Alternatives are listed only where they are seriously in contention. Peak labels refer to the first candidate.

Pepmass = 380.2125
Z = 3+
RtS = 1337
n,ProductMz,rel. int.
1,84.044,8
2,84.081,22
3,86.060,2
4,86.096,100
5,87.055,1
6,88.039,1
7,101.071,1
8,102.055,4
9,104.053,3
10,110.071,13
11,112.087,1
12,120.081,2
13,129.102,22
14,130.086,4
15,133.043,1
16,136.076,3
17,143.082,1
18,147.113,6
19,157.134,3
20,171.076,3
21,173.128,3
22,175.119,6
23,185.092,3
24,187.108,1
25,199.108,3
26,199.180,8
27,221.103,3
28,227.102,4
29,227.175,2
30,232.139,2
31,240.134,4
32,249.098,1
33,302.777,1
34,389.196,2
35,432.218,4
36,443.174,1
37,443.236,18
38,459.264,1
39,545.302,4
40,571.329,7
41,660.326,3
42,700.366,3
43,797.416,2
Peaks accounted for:
mz,ion
86.10,immonium L/I
84.08,immonium K-NH3
443.24,y4
199.18,a2
84.04,immonium E-H2O
571.33,y5
175.12,y1
102.06,immonium E
227.10,PE internal
199.11,PE-CO internal
700.37,y6
227.18,b2
797.42,y7
87.06,immonium N
88.04,immonium D
112.09,immonium R-NH3
Candidate: LLDPEKPGNR (secure, 99%)
Formula: C49H83N15O16 | Calculated monoisotopic mass: 1137.6142 Da | Precursor mass error: +1.3 ppm | Explained intensity: 66% | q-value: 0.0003 | From protein: Extracellular sulfatase Sulf-1 (SULF1, Q8IWU6) | Taxon: Homo sapiens | Precursor neutral mass: 1137.616 Da | Stretches of unproven order: P7-N9

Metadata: Sample: Homo sapiens. Experimental condition: material: left anterior descending coronary artery, distal segment. Protease for the digest: trypsin. The instrument was Q Exactive HF, and the fragmentation method was HCD.